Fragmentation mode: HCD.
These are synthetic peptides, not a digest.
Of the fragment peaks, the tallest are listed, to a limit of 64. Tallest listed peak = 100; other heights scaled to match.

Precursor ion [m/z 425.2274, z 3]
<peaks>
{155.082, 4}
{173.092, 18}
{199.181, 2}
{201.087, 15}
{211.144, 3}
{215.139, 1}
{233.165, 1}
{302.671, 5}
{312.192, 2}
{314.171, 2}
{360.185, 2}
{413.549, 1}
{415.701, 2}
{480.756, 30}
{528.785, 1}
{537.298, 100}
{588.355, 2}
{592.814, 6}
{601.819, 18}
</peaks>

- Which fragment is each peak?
  y4^2+ 302.671, y5^2+ +D 360.185, y7^2+ +LQ 480.756, y8^2+ +L 537.298, y9^2+ +E 601.819, b2 +AE 201.087, b3 +L 314.171, y6-NH3^2+ 415.701, y8-NH3^2+ 528.785, y9-H2O^2+ 592.814, a2 173.092

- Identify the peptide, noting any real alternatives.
  AELLQDIC[Carbamidomethyl]RR
Probability: 99%
Runners-up: nothing close